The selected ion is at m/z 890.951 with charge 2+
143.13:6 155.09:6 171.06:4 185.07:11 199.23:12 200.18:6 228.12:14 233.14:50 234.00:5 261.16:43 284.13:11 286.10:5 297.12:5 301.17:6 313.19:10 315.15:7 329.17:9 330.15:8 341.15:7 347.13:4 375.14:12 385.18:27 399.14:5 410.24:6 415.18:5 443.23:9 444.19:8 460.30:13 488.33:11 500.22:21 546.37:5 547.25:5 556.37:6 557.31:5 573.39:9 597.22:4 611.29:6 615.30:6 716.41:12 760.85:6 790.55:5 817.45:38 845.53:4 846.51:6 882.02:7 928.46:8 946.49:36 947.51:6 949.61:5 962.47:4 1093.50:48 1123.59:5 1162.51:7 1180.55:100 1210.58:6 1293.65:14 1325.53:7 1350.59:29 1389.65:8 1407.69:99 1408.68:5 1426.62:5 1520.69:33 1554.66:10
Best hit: LFIGGLSFETTDDSLR[+10.0083]
Probability: 99%
Chemical formula: C73[13C]6H123N15[15N]4O27
Calculated monoisotopic mass: 1779.8918 Da
Matched intensity: 72%
Bonds covered: 13 of 15
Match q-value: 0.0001
Source protein: Heterogeneous nuclear ribonucleoprotein A3 (HNRNPA3, P51991)
Residues: 37-52
Protein's organism: Homo sapiens
Observed mass: 1779.887 Da
Ion assignments: 185.07 = y1, 385.18 = y3, 500.22 = y4, 615.30 = y5, 716.41 = y6, 817.45 = y7, 946.49 = y8, 1093.50 = y9, 1180.55 = y10, 1293.65 = y11, 1350.59 = y12, 1407.69 = y13, 1520.69 = y14, 760.85 = y14++, 261.16 = b2, 488.33 = b5, 597.22 = y5-H2O, 928.46 = y8-H2O, 1162.51 = y10-H2O, 1389.65 = y13-H2O, 233.14 = a2, 460.30 = a5, 573.39 = a6, 882.02 = p-H2O++, 947.51 = y8 13C, 1408.68 = y13 13C

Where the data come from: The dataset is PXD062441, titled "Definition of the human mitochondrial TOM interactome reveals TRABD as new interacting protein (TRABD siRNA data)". The sample comes from Homo sapiens. Recorded for this sample: strain: HEK293 Flp-In T-REx; material: whole cell lysate; medium: SILAC DMEM high glucose with 10% dialyzed FBS; time: 72 h after siRNA transfection; silac mix: TRABD siRNA versus non-targeting siRNA. Digestion was done with trypsin. Spectra were acquired by HCD fragmentation; the instrument was Orbitrap Ascend. Low-resolution MS/MS; allow 0.5 m/z on fragment masses.